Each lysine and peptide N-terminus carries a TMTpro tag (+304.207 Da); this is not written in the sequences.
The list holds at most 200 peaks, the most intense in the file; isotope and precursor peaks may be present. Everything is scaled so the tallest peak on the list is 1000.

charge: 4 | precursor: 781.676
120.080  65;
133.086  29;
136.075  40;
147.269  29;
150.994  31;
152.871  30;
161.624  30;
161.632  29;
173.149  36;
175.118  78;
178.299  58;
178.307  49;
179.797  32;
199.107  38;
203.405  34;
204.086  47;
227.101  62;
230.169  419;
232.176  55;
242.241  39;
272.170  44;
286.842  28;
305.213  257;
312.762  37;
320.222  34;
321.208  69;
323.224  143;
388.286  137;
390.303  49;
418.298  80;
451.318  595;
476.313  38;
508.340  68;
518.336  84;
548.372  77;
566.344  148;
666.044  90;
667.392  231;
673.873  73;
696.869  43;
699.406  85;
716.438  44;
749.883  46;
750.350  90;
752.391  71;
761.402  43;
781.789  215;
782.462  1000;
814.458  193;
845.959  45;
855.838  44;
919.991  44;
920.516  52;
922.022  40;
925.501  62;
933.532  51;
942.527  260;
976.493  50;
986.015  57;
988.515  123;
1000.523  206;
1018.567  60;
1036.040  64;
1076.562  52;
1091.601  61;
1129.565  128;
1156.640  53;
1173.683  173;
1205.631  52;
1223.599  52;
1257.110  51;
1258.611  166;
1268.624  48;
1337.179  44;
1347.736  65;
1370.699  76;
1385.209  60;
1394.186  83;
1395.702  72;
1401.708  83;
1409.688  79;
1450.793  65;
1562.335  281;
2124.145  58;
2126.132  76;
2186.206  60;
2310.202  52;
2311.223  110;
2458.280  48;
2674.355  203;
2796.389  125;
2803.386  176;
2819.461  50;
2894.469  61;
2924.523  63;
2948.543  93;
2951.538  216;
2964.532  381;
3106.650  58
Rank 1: GRPTPEITW[Trp->Kynurenin]SKEEGEFTDK (0.85)
Mods: oxidation to kynurenine on W9
Molecular formula: C120[13C]21H222N28[15N]6O44
Theoretical neutral mass: 3122.6706 Da
Intensity explained: 32%
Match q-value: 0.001
Observed mass: 3122.675 Da
Order not shown by the fragments: G1-R2, P3-T4, P5-E6, I7-W9, G14-E15
Assignments: 120.080: immonium F, 305.213: tag ion, 451.318: y_1, 518.336: b_2, 566.344: y_2, 667.392: y_3, 673.873: b_9 2+, 699.406: b_4-NH3, 716.438: b_4, 814.458: y_4, 845.959: y_9 2+, 925.501: b_6-NH3, 933.532: b_11 2+, 942.527: b_6, 1000.523: y_6, 1129.565: y_7, 1258.611: y_8, 1337.179: b_18 2+, 1562.335: precursor 2+, 2124.145: b_13, 2310.202: b_15, 2311.223: b_15 iso1

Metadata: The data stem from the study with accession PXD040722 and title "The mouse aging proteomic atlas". Derived from Mus musculus. Recorded for this sample: strain: C57BL/6J; genotype: wild type; mixed in run: ages 6, 15, 24 and 30 months. Enzyme used for proteolysis: trypsin. Instrument used: Orbitrap Fusion Lumos.